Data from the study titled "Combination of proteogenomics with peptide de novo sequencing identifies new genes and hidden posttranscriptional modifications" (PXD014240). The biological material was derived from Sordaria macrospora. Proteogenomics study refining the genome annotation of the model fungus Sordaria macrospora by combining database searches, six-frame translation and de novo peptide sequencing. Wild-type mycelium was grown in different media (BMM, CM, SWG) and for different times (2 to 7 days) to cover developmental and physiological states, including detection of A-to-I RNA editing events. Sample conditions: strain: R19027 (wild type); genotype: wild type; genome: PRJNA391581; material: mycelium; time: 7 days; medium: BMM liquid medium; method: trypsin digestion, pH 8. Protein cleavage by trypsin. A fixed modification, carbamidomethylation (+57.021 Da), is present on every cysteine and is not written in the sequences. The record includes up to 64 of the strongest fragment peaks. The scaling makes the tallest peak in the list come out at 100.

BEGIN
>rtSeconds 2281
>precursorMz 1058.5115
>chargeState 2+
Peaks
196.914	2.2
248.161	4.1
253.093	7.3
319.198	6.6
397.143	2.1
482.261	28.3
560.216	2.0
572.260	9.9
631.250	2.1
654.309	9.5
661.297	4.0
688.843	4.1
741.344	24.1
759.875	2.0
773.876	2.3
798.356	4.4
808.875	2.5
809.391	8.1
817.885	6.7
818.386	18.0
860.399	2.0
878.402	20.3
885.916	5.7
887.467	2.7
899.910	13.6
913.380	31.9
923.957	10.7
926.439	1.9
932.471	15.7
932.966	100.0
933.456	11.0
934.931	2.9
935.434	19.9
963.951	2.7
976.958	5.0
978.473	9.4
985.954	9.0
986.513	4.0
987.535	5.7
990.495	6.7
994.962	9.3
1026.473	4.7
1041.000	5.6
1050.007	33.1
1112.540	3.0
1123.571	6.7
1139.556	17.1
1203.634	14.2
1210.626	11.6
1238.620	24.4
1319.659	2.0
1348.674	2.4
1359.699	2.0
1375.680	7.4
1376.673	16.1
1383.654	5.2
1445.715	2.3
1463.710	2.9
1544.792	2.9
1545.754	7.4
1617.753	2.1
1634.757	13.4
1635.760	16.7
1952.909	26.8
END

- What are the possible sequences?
  HDYRPEDLIVHSGDYATK, confident, 99%

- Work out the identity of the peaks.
  248.161 = y2, 253.093 = b2, 319.198 = y3, 482.261 = y4, 572.260 = b4, 654.309 = y6, 741.344 = y7, 798.356 = b6, 808.875 = b14-H2O²⁺, 817.885 = b14²⁺, 860.399 = y8-H2O, 878.402 = y8, 913.380 = b7, 923.957 = y16-NH3²⁺, 932.471 = y16²⁺, 934.931 = b16²⁺, 976.958 = b17-NH3²⁺, 1026.473 = b8, 1050.007 = precursor-NH3²⁺, 1139.556 = b9, 1203.634 = y11, 1210.626 = a10, 1238.620 = b10, 1375.680 = b11, 1617.753 = b14-NH3, 1634.757 = b14, 1635.760 = b14 iso1, 1952.909 = b17-NH3

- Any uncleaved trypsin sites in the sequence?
  There are none.

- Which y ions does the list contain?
  y2, y3, y4, y6, y7, y8, y11 and y16.

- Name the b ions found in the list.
  b2, b4, b6, b7, b8, b9, b10, b11, b14 and b16.